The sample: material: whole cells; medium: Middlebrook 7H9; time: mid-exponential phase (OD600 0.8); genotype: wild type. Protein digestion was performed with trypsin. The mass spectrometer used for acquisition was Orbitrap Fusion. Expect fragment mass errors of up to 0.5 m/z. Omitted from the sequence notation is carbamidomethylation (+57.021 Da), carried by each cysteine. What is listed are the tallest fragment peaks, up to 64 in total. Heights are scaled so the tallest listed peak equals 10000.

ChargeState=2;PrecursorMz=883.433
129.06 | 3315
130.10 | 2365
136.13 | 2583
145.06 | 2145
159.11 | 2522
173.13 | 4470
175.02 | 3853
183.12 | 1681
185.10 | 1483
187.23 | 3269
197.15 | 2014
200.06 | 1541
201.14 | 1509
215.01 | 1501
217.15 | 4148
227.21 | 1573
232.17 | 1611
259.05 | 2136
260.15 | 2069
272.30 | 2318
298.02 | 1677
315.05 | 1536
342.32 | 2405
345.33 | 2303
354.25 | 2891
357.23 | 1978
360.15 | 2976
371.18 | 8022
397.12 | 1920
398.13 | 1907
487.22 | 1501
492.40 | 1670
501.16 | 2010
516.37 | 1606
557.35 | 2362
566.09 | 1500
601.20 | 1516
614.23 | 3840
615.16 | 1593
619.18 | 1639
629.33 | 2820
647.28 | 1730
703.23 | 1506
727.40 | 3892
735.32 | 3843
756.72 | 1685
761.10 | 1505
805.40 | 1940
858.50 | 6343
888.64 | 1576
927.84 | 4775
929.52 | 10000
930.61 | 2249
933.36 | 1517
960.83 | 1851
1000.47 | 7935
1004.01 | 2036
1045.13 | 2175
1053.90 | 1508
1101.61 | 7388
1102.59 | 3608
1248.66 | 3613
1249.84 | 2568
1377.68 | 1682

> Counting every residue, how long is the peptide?
Peptide length = 16 residues.

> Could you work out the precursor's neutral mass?
From (m/z − 1.00728) × 2 we get 1764.851 Da.

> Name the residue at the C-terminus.
R, arginine.

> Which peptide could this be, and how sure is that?
TASEEFTAAMLGWPVR - 0.99

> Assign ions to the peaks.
{"y1": 175.02, "y4": 557.35, "y5": 614.23, "y6": 727.40, "y7": 858.50, "y8": 929.52, "y9": 1000.47, "y10": 1101.61, "y11": 1248.66, "y12": 1377.68, "b2": 173.13, "b3": 260.15, "y3-NH3": 354.25, "b6-H2O": 647.28, "a2": 145.06, "a3": 232.17, "y3 or b4-H2O": 371.18, "b5-NH3 or y9++": 501.16, "imm W": 159.11, "y5 isotope": 615.16, "y8 isotope": 930.61, "y10 isotope": 1102.59, "y11 isotope": 1249.84}

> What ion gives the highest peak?
The peak at m/z 929.52 comes from y8, that is, the last 8 residues (AMLGWPVR), charge 1+.